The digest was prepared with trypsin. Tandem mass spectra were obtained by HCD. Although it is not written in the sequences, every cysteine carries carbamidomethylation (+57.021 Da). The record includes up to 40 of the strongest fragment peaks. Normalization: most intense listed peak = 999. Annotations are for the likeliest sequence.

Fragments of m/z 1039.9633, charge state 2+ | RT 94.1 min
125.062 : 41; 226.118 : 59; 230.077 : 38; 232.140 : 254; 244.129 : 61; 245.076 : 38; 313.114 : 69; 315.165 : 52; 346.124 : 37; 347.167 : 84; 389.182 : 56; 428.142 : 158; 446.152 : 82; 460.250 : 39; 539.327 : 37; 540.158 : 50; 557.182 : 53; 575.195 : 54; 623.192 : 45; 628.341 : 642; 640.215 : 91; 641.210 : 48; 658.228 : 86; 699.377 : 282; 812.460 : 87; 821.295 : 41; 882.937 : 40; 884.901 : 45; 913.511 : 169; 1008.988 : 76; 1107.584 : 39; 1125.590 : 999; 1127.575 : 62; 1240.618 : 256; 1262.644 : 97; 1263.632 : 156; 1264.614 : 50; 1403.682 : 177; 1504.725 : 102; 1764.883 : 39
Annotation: 230.077: internal ND, 232.140: y2, 245.076: internal DE, 313.114: b3-H2O, 346.124: internal DET, 347.167: y3, 428.142: b4-H2O, 446.152: b4, 460.250: y4, 557.182: b5-H2O, 575.195: b5, 628.341: y6, 658.228: b6-H2O, 699.377: y7, 812.460: y8, 821.295: b7-H2O, 913.511: y9, 1107.584: y11-H2O, 1125.590: y11, 1240.618: y12, 1403.682: y13, 1504.725: y14
Shortlist: {"ESNDETYDPDTLAPALDGR": "high, 99%"}
Formula: C86H131N23O37
Cleavages seen: 12 of 18
Neutral mass: 2077.912 Da